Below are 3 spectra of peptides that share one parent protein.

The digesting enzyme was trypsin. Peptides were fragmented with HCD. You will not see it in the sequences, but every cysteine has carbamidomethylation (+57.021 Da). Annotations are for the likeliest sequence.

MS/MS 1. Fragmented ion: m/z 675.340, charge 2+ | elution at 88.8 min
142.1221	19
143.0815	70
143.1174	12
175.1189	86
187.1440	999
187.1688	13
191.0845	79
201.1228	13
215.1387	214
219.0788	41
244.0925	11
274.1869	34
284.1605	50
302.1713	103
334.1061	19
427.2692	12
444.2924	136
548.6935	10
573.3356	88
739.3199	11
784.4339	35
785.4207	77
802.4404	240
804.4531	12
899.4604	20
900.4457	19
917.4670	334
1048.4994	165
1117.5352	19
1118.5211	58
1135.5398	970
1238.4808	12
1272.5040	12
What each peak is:
y1: 175.1189
a2: 187.1440
internal SM-CO: 191.0845
internal IS: 201.1228
b2: 215.1387
internal SM: 219.0788
internal DQ: 244.0925
y2: 274.1869
b3-H2O: 284.1605
b3: 302.1713
internal SMD: 334.1061
y4-NH3: 427.2692
y4: 444.2924
y5: 573.3356
y7-H2O: 784.4339
y7-NH3: 785.4207
y7: 802.4404
y8-H2O: 899.4604
y8-NH3: 900.4457
y8: 917.4670
y9: 1048.4994
y10-H2O: 1117.5352
y10-NH3: 1118.5211
y10: 1135.5398
Likeliest peptide: TISMDQTEGLVR (prob. 99%)

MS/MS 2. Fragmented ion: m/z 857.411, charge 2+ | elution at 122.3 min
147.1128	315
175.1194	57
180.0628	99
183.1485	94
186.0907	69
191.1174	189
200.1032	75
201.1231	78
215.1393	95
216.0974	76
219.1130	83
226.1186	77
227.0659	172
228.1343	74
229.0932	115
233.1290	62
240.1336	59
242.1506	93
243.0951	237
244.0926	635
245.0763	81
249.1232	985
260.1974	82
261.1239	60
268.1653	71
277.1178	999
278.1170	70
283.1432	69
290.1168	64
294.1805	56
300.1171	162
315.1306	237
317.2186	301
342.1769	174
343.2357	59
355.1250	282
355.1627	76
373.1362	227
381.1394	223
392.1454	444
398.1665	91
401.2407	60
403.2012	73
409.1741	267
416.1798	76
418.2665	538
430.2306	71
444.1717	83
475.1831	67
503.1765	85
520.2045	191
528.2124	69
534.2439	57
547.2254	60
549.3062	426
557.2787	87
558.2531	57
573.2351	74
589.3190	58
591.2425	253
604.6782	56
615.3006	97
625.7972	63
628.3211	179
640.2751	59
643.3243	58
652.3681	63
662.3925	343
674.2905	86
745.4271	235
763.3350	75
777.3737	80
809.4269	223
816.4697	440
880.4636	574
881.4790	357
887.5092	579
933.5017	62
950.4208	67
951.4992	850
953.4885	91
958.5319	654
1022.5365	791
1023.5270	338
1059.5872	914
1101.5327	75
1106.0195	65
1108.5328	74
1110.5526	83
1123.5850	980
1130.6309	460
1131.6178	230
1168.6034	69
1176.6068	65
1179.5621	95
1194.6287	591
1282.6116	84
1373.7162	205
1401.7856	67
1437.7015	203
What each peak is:
y1: 147.1128
internal QA: 200.1032
internal DQ-CO: 216.0974
internal ED-H2O: 227.0659
internal DQ: 244.0926
internal ED: 245.0763
a2: 249.1232
y2: 260.1974
b2: 277.1178
internal AAM[+15.9949]: 290.1168
internal DQA: 315.1306
y3: 317.2186
internal EDQ-H2O: 355.1250
internal EDQ: 373.1362
b3: 392.1454
y4-NH3: 401.2407
internal AAM[+15.9949]L: 403.2012
internal DQAT: 416.1798
y4: 418.2665
internal EDQA: 444.1717
b4-NH3: 503.1765
b4: 520.2045
y5: 549.3062
b5-H2O: 573.2351
b5: 591.2425
y6: 662.3925
y7-CH4SO: 745.4271
y7: 809.4269
y8-CH4SO: 816.4697
y8: 880.4636
y9: 951.4992
y10: 1022.5365
y11-CH4SO: 1059.5872
y11: 1123.5850
y12-CH4SO: 1130.6309
y12-H2O: 1176.6068
y12: 1194.6287
y14-CH4SO: 1373.7162
y14: 1437.7015
Likeliest peptide: FEDQATAAAM[+15.9949]LMTGIK (prob. 99%)

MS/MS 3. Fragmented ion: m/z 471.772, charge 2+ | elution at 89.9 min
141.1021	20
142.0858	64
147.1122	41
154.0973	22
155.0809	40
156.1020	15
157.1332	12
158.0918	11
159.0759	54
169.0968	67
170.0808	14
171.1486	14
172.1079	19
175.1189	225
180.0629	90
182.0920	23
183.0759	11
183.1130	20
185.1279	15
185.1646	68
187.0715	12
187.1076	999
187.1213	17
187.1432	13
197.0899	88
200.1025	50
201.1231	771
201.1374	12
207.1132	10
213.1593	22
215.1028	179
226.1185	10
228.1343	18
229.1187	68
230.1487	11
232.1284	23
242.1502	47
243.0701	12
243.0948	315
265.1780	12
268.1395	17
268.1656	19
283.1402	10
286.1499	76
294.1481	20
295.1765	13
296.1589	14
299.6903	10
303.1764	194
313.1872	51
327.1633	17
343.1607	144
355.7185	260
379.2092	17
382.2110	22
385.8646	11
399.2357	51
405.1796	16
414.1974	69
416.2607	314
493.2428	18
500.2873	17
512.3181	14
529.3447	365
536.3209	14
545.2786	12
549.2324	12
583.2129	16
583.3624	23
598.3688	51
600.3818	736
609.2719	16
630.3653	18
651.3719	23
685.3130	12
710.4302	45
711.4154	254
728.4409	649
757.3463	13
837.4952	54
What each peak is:
internal AL-CO: 157.1332
y1-NH3: 158.0918
internal QA-CO: 172.1079
y1: 175.1189
internal AL: 185.1279
a2: 187.1076
b2-H2O: 197.0899
internal QA: 200.1025
b2: 215.1028
internal VQ: 228.1343
internal LQ: 242.1502
y4(2+): 265.1780
y2-NH3: 286.1499
y2: 303.1764
internal QAL: 313.1872
b3: 343.1607
y3-NH3: 399.2357
b4: 414.1974
y3: 416.2607
y4-NH3: 512.3181
y4: 529.3447
y5: 600.3818
y6-NH3: 711.4154
y6: 728.4409
Likeliest peptide: DVQALLQR (prob. 99%)

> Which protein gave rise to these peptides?
ATP synthase subunit beta (atpD, Q6MGM7, Bdellovibrio bacteriovorus).

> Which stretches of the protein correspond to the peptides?
TISMDQTEGLVR (59-70), FEDQATAAAMLMTGIK (122-137), DVQALLQR (366-373).

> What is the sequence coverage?
36 of 468 residues; coverage 8%.